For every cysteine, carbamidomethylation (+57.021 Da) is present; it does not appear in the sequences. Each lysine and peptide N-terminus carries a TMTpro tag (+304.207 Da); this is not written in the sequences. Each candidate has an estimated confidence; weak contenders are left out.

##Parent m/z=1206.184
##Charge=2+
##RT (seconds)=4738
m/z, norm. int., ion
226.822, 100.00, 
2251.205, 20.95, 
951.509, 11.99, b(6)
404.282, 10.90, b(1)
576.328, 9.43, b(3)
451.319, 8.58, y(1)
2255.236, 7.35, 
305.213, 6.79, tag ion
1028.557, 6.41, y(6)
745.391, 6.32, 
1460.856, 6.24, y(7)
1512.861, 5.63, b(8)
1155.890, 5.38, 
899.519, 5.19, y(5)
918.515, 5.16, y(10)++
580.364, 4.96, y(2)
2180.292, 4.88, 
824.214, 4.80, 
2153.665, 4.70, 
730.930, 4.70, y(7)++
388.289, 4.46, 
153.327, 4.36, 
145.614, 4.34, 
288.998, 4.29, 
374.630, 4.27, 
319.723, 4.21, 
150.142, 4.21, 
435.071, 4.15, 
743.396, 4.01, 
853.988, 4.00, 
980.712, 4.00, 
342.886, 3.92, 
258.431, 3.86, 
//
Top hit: VGDLFDKETFAEK (confidence 0.99)
Theoretical neutral mass: 2410.3566 Da
Cleavages seen: 7 of 12
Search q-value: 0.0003
Neutral mass: 2410.353 Da
Residues the ladder does not order: G2-D3, L4-D6, T9-A11

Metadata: The proteins had been digested by trypsin. The experiment used Orbitrap Fusion Lumos as its mass spectrometer.